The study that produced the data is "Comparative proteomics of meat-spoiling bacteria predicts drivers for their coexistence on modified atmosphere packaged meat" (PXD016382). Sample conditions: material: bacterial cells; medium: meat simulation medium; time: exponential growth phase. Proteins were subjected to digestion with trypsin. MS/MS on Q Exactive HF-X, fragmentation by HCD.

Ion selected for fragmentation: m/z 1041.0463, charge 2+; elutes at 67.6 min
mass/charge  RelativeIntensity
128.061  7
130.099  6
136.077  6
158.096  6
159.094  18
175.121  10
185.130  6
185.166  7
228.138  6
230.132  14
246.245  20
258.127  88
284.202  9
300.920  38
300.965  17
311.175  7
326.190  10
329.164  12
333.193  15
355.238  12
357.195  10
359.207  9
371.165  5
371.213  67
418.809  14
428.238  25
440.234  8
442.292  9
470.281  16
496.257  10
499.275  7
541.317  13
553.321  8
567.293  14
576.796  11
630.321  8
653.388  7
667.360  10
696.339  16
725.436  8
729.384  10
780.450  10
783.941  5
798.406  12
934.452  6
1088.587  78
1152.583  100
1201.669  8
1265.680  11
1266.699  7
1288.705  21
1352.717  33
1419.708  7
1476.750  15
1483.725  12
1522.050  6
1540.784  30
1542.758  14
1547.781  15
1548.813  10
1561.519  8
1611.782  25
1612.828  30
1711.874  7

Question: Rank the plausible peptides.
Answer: WAIVAGMSLPM(+15.99)VIEAYASR
Conf.: very strong

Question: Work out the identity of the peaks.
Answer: {"136.077": "imm Y", "158.096": "y1-NH3", "159.094": "imm W", "175.121": "y1", "185.130": "internal AI", "228.138": "internal VAG", "230.132": "a2", "258.127": "b2", "284.202": "internal AIV", "333.193": "y3", "355.238": "internal AIVA", "371.213": "b3", "470.281": "b4", "496.257": "y4", "541.317": "b5", "567.293": "y5", "576.796": "y10++", "696.339": "y6", "729.384": "b7", "798.406": "b8-H2O", "1088.587": "y10-CH4SO", "1152.583": "y10", "1201.669": "y11-CH4SO", "1265.680": "y11", "1288.705": "y12-CH4SO", "1352.717": "y12", "1483.725": "y13", "1540.784": "y14", "1611.782": "y15"}

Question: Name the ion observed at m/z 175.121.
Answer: m/z 175.121 = y1; the last residue (R), charge 1+.